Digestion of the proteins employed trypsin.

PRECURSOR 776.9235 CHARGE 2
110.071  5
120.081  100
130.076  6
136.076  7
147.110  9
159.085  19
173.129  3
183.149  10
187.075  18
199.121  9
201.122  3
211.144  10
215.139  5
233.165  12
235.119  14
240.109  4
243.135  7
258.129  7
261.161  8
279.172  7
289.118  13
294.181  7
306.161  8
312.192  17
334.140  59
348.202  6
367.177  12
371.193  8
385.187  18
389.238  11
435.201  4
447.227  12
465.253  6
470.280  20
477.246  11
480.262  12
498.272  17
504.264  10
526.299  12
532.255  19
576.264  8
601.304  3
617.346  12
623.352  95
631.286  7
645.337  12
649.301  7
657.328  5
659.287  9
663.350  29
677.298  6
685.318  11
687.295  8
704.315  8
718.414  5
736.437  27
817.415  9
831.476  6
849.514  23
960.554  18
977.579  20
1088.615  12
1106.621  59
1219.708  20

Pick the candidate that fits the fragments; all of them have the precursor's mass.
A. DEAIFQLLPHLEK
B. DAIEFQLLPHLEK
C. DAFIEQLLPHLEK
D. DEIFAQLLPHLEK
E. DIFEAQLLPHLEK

Choice C, DAFIEQLLPHLEK.

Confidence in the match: confident, 99%
Peak assignments: Imm-H 110.071; Imm-F 120.081; int(LP-CO) 183.149; b2+ 187.075; int(LP) 211.144; int(IE-CO) 215.139; int(FI-CO) 233.165; int(PH) 235.119; int(IE) 243.135; int(FI) 261.161; b3+ 334.140; int(LPH) 348.202; int(IEQ) 371.193; y3+ 389.238; b4+ 447.227; int(PHLE) 477.246; y4+ 526.299; b5+ 576.264; y5+ 623.352; b6-NH3+ 687.295; b6+ 704.315; y6-H2O+ 718.414; y6+ 736.437; b7+ 817.415; y7+ 849.514; y8-NH3+ 960.554; y8+ 977.579; y9-H2O+ 1088.615; y9+ 1106.621; y10+ 1219.708